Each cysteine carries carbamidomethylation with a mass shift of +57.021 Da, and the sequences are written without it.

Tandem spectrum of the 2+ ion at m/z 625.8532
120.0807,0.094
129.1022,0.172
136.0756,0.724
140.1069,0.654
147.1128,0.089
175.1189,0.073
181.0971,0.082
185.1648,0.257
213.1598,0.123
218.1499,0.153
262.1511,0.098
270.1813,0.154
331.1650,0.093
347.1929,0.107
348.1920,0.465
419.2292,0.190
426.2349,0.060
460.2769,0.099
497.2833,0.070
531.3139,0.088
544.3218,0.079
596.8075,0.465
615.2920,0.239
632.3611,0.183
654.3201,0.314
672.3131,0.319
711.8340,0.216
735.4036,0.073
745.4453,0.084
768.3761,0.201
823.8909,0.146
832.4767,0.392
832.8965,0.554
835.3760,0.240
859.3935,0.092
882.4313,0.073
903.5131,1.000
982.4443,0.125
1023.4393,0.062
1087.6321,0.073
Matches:
* YK[Propionyl]ASITALEAK (strong, 90%)
Modified residues: propionylation on K2
Molecular formula: C57H95N13O18
Mass error: +0.0 ppm
Explained intensity: 45%
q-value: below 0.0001
From protein: Myosin-9 (MYH9, P35579)
Protein positions: 1805-1815
Taxon: Homo sapiens
Matched peaks: y1-H2O+ 129.1022 | imm. Y 136.0756 | y1+ 147.1128 | y2+ 218.1499 | b2-NH3+ 331.1650 | y3+ 347.1929 | b2+ 348.1920 | b3+ 419.2292 | y4+ 460.2769 | y5+ 531.3139 | y10++ 544.3218 | y6+ 632.3611 | y7+ 745.4453 | y8+ 832.4767 | y9+ 903.5131 | y10+ 1087.6321

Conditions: Organisms in this study: Escherichia coli and Homo sapiens. Sample conditions: strain: A549; material: cells; treatment: 4% formaldehyde fixation; dose: 1 mM labeling reagent; time: 30 min labeling; medium: Ham's F-12K with 10% FBS. Proteins were subjected to digestion with trypsin. Spectra from Orbitrap Eclipse, fragmentation method HCD.